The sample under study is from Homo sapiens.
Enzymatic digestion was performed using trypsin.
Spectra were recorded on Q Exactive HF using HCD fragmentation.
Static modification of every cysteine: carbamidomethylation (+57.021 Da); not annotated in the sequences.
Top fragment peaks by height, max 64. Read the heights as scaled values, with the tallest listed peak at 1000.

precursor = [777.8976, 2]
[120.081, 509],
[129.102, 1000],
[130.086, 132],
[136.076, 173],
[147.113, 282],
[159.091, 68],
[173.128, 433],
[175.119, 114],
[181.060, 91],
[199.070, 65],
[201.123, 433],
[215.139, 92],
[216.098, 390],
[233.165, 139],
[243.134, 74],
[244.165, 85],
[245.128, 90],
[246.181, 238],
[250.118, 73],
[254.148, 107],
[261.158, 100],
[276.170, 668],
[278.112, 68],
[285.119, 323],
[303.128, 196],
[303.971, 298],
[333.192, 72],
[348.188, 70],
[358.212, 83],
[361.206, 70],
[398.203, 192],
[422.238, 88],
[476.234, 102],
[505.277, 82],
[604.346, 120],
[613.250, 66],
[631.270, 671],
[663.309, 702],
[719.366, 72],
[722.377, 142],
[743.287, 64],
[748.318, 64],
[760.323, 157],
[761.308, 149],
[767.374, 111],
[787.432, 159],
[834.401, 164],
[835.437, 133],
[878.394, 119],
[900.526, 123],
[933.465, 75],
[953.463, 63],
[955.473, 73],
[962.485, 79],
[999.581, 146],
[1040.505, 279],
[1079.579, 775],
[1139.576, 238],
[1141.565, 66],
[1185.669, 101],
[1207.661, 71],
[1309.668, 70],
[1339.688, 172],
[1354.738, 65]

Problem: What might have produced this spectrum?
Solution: SQSIVSSVFSEAWK [near certain, 99%]

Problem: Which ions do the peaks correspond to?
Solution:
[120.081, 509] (Imm-F),
[129.102, 1000] (y1-H2O),
[130.086, 132] (y1-NH3),
[136.076, 173] (unassigned),
[147.113, 282] (y1),
[159.091, 68] (Imm-W),
[173.128, 433] (unassigned),
[175.119, 114] (unassigned),
[181.060, 91] (unassigned),
[199.070, 65] (b2-NH3),
[201.123, 433] (unassigned),
[215.139, 92] (unassigned),
[216.098, 390] (b2),
[233.165, 139] (unassigned),
[243.134, 74] (unassigned),
[244.165, 85] (unassigned),
[245.128, 90] (unassigned),
[246.181, 238] (unassigned),
[250.118, 73] (unassigned),
[254.148, 107] (unassigned),
[261.158, 100] (unassigned),
[276.170, 668] (unassigned),
[278.112, 68] (unassigned),
[285.119, 323] (b3-H2O),
[303.128, 196] (b3),
[303.971, 298] (unassigned),
[333.192, 72] (y2),
[348.188, 70] (unassigned),
[358.212, 83] (unassigned),
[361.206, 70] (unassigned),
[398.203, 192] (b4-H2O),
[422.238, 88] (unassigned),
[476.234, 102] (unassigned),
[505.277, 82] (unassigned),
[604.346, 120] (unassigned),
[613.250, 66] (unassigned),
[631.270, 671] (unassigned),
[663.309, 702] (unassigned),
[719.366, 72] (unassigned),
[722.377, 142] (unassigned),
[743.287, 64] (unassigned),
[748.318, 64] (unassigned),
[760.323, 157] (unassigned),
[761.308, 149] (unassigned),
[767.374, 111] (y6),
[787.432, 159] (unassigned),
[834.401, 164] (unassigned),
[835.437, 133] (unassigned),
[878.394, 119] (unassigned),
[900.526, 123] (unassigned),
[933.465, 75] (unassigned),
[953.463, 63] (unassigned),
[955.473, 73] (unassigned),
[962.485, 79] (unassigned),
[999.581, 146] (unassigned),
[1040.505, 279] (y9),
[1079.579, 775] (unassigned),
[1139.576, 238] (y10),
[1141.565, 66] (unassigned),
[1185.669, 101] (unassigned),
[1207.661, 71] (unassigned),
[1309.668, 70] (unassigned),
[1339.688, 172] (y12),
[1354.738, 65] (unassigned)
Likely co-fragmented peptide: SIFKPFIFVDDVK, 2+, precursor 777.94. Ions: b2 201.123, y2 246.181, y3 361.206, y4 476.234, y6 722.377, y9 1079.579, y11 1354.738